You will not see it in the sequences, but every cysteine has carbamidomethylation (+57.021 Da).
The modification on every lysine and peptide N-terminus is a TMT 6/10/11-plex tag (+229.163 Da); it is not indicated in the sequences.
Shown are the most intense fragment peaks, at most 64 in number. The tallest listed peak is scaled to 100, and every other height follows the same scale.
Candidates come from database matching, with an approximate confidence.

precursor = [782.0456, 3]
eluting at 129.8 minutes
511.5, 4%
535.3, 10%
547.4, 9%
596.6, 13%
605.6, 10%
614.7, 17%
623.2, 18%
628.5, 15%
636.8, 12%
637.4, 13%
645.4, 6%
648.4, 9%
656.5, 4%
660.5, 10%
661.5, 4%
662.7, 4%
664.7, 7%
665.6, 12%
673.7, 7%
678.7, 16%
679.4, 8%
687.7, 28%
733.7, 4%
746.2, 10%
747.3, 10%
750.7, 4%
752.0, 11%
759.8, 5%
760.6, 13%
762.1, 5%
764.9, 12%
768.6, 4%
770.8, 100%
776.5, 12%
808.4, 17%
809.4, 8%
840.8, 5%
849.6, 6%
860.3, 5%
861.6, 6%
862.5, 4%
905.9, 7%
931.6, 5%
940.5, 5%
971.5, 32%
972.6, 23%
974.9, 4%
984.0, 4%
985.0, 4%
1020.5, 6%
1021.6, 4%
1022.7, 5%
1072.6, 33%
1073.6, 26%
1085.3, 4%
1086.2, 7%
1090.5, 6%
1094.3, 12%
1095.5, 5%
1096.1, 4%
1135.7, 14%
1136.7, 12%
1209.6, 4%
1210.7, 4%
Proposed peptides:
* FGILSNCNHTYCLSCIR	99%
Mass error: +1.0 ppm; Cleavages seen: 9 of 16; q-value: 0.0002; Source protein: E3 ubiquitin-protein ligase makorin-2 (MKRN2, Q9H000); Location: 256-272; Protein's organism: Homo sapiens; Measured neutral mass: 2343.115 Da
Assignments: 535.3 y4, 648.4 y5 +L, 808.4 y6 +C, 971.5 y7 +Y, 1072.6 y8 +T, 1209.6 y9 +H, 605.6 y9++, 547.4 b3 +FGI, 660.5 b4 +L, 861.6 b6 +SN, 1135.7 b8 +CN, 636.8 b9++ +H, 687.7 b10++ +T, 661.5 b4 M+1, 809.4 y6 M+1, 862.5 b6 M+1, 972.6 y7 M+1, 1073.6 y8 M+1, 1136.7 b8 M+1

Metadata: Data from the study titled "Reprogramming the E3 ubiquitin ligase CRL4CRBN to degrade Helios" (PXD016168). The sample originates from Homo sapiens. Sample conditions: run type: fraction series; strain: Jurkat; material: cells; health: T-cell acute lymphoblastic leukemia cell line; time: 4 hours; tmt channels: vehicle (DMSO) x3, ALV1 1 µM, ALV2 1 µM; fraction: 16. Peptides were generated by digestion with trypsin. Mass spectrometer: Orbitrap Fusion Lumos. Fragmentation method: CID. Expect fragment mass errors of up to 0.5 m/z.